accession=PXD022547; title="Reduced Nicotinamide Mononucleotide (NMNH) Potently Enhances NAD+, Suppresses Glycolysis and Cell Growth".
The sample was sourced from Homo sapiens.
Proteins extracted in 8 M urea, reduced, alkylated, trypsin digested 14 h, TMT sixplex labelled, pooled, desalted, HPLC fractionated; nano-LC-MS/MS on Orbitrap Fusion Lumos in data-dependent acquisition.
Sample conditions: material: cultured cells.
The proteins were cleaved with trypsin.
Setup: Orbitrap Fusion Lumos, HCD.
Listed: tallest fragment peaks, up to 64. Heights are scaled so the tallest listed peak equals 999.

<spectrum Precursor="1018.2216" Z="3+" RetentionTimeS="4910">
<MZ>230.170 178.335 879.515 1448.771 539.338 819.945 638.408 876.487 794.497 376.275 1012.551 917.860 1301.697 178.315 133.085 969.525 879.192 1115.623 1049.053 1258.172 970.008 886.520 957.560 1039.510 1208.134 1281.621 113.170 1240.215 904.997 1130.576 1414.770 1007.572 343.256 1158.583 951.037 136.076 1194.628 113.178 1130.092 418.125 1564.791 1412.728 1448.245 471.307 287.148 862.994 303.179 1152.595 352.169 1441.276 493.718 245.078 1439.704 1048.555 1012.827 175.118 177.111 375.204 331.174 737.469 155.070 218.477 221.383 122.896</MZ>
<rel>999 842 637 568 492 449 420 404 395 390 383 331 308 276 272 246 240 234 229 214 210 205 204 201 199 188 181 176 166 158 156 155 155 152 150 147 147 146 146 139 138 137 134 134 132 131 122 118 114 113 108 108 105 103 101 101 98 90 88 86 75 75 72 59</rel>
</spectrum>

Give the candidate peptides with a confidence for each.
[Acetyl]-MEDYTK[TMT6plex]IEK[TMT6plex]IGEGTYGVVYK[TMT6plex], near certain, 99%

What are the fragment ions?
136.076 Y immonium, 230.170 intact tag, 245.078 int(ED), 376.275 y1, 418.125 b3, 539.338 y2, 638.408 y3, 737.469 y4, 794.497 y5, 819.945 b9++, 876.487 b10++, 886.520 y12++, 904.997 b11++, 951.037 y13++, 957.560 y6, 969.525 b12++, 1007.572 y14++, 1012.551 precursor-NH3+++, 1039.510 b6, 1048.555 b14++, 1049.053 b14++ 13C, 1115.623 y8, 1130.092 b15++, 1152.595 b7, 1158.583 b16++, 1208.134 b17++, 1281.621 b8, 1301.697 y10, 1414.770 y11

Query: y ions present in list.
y1, y2, y3, y4, y5, y6, y8, y10, y11, y12, y13 and y14.

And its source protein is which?
Cyclin-dependent kinase 1 (CDK1, P06493), residues 1 to 20.

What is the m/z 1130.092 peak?
The peak at m/z 1130.092 is assigned to b15++, which represents the first 15 residues (MEDYTKIEKIGEGTY), charge 2+.

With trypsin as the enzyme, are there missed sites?
Missed cleavage count: 2; located after K6 and K9.